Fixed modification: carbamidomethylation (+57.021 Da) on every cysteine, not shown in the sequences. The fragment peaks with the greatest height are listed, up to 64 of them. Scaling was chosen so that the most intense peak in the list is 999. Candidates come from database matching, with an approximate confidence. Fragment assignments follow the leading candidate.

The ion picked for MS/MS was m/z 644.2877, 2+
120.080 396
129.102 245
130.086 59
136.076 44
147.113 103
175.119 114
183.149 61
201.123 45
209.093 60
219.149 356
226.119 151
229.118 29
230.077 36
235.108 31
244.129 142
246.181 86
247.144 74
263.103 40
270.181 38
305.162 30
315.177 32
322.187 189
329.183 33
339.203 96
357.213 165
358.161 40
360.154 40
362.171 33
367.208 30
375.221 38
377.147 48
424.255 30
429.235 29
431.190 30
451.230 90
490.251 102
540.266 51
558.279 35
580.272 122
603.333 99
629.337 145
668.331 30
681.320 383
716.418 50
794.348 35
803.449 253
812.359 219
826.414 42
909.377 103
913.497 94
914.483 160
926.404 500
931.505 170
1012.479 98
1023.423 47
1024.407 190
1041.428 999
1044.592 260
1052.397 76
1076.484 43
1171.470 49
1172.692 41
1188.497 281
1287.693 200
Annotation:
ion	m/z
y1	175.119
y2	322.187
y3	451.230
y4	580.272
y5	681.320
y6	812.359
y7	926.404
y8	1041.428
y9	1188.497
b2	247.144
b3	362.171
y2-NH3	305.162
y6-H2O	794.348
y7-NH3	909.377
y8-H2O	1023.423
y8-NH3	1024.407
y9-NH3	1171.470
a2	219.149
DN internal	230.077
FD-CO internal	235.108
FD internal	263.103
FDN internal	377.147
imm(F)	120.080
Candidate sequences:
* VFDNMTEEFR [almost certain, 99%]
Theoretical neutral mass: 1286.5601 Da
Precursor error: +0.6 ppm
Matched intensity: 55%
Protein: Cytosol aminopeptidase (g.14109, A0A1B6FE83)
Neutral mass: 1286.561 Da
Order taken from the database: none

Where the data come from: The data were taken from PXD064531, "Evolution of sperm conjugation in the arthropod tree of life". Recorded for this sample: organism: Cuerna striata; material: spermatostyles (pooled from several males); extract: SDS-PAGE gel slice, in-gel tryptic digest; fraction: gel slice 3. The protease used was trypsin. The peptides were measured on Orbitrap Fusion Lumos.